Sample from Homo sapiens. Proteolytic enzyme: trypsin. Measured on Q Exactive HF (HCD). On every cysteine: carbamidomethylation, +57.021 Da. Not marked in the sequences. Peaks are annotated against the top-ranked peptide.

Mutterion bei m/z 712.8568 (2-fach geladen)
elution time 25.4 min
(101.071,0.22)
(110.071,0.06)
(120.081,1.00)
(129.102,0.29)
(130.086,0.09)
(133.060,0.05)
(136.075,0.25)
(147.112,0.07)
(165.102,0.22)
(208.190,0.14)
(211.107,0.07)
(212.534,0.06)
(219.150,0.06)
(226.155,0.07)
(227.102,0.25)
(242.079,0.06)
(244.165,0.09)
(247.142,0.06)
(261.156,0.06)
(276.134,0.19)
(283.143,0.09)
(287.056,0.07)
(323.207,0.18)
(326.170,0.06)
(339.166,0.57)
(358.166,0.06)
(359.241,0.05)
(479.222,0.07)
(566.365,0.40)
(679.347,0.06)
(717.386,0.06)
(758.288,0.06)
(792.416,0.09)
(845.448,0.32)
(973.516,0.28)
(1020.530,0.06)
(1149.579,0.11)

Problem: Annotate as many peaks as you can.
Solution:
101.071  imm Q
120.081  imm F
129.102  y1-H2O
130.086  y1-NH3
147.112  y1
261.156  y2
276.134  b2
479.222  y3
679.347  y5
792.416  y6
1020.530  y8
1149.579  y9

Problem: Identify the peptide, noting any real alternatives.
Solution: FQEDIISIW[Dioxidation]NK
Reliability: probable

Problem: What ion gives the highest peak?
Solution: Identity of m/z 120.081: imm F - the immonium ion of phenylalanine.

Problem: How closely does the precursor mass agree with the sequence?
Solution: Theory gives m/z 712.8564; the error is then +0.5 ppm.

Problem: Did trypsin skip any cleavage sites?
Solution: Zero missed sites.

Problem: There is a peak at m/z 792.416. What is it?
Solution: m/z 792.416 is labelled y6, which refers to the last 6 residues (ISIWNK), charge 1+.